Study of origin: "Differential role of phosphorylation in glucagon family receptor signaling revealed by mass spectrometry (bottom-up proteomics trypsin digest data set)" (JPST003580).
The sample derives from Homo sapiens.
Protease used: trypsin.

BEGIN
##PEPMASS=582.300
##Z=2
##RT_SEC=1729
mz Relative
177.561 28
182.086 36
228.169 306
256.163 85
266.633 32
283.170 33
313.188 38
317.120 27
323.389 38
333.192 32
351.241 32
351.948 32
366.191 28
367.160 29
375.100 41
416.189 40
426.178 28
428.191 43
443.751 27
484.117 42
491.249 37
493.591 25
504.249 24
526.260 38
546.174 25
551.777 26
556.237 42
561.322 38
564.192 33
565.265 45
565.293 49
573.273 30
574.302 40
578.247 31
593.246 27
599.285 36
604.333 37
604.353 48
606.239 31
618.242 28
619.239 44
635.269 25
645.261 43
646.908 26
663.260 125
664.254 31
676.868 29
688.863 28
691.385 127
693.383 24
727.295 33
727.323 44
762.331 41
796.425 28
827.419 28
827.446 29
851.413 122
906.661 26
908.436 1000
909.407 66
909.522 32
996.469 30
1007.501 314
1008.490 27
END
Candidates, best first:
1. [+57.0215]-VVGC[+57.0215]SC[+57.0215]VVVK, probability 0.85
Modifications: carbamidomethylation on the N-terminus, carbamidomethylation on C4 and carbamidomethylation on C6
Molecular formula: C48H86N14O15S2
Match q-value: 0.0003
Organism: Homo sapiens
Observed mass: 1162.585 Da
Peak assignments: [(908.436, "y8"), (1007.501, "y9"), (228.169, "a2"), (691.385, "y6"), (851.413, "y7"), (256.163, "b2"), (604.353, "y5"), (313.188, "b3"), (504.249, "y9²⁺")]